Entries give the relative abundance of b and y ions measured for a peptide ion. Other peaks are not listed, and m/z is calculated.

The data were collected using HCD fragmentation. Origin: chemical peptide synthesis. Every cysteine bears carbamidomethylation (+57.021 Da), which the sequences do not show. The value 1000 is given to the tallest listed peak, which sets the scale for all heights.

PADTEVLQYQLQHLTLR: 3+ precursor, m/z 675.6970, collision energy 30
<peaks>
1. 169.097	820 b2
2. 175.119	544 y1
3. 284.124	571 b3
4. 385.172	307 b4
5. 389.251	271 y3
6. 514.214	478 b5
7. 639.394	350 y5
8. 706.904	409 y11^2
9. 756.438	560 y12^2
10. 767.452	698 y6
11. 820.960	607 y13^2
12. 871.483	537 y14^2
13. 880.536	311 y7
14. 928.997	1000 y15^2
15. 964.515	843 y16^2
16. 1008.595	406 y8
17. 1171.658	369 y9
</peaks>

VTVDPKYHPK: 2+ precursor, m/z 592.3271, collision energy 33
<peaks>
1. 147.113	78 y1
2. 201.123	438 b2
3. 244.166	518 y2
4. 381.224	130 y3
5. 385.221	516 y6^2
6. 415.219	89 b4
7. 442.735	69 y7^2
8. 470.748	16 b8^2
9. 492.269	85 y8^2
10. 542.793	237 y9^2
11. 544.288	100 y4
12. 640.366	20 b6
13. 672.383	62 y5
14. 769.436	1000 y6
15. 803.430	52 b7
16. 884.462	261 y7
17. 940.489	180 b8
18. 983.531	202 y8
19. 1084.579	62 y9
</peaks>

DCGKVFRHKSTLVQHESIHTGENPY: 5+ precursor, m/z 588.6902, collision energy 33
<peaks>
1. 182.081	334 y1
2. 276.065	171 b2
3. 279.134	1000 y2
4. 333.086	39 b3
5. 432.213	57 b7^2
6. 461.181	20 b4
7. 477.250	31 b12^3
8. 500.743	33 b8^2
9. 510.273	76 b13^3
10. 552.959	133 b14^3
11. 560.250	42 b5
12. 564.790	122 b9^2
13. 598.646	226 b15^3
14. 641.660	194 b16^3
15. 658.830	39 b11^2
16. 670.671	158 b17^3
17. 708.365	104 b18^3
18. 715.372	141 b12^2
19. 745.042	143 y19^3
20. 754.052	145 b19^3
21. 764.906	279 b13^2
22. 828.936	249 b14^2
23. 849.756	95 b22^3
24. 1062.044	61 b18^2
</peaks>

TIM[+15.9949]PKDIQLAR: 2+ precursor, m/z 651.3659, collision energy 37
<peaks>
1. 175.119	707 y1
2. 215.139	379 b2
3. 246.156	67 y2
4. 359.240	36 y3
5. 362.174	55 b3
6. 422.256	67 y7^2
7. 470.782	229 y8^2
8. 487.299	120 y4
9. 544.300	114 y9^2
10. 600.383	380 y5
11. 715.410	450 y6
12. 843.505	175 y7
13. 940.557	1000 y8
14. 1087.593	45 y9
</peaks>

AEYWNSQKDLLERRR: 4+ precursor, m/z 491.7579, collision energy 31
<peaks>
1. 163.112	4 y3^3
2. 175.119	265 y1
3. 201.087	557 b2
4. 244.164	121 y3^2
5. 308.686	7 y4^2
6. 331.220	10 y2
7. 362.556	6 y8^3
8. 364.150	21 b3
9. 365.228	12 y5^2
10. 421.770	334 y6^2
11. 434.253	66 y10^3
12. 472.267	267 y11^3
13. 479.283	93 y7^2
14. 487.321	18 y3
15. 534.294	565 y12^3
16. 543.331	89 y8^2
17. 588.648	1000 y13^3
18. 607.360	82 y9^2
19. 631.662	141 y14^3
20. 650.876	281 y10^2
21. 707.897	645 y11^2
22. 800.937	160 y12^2
23. 842.532	12 y6
</peaks>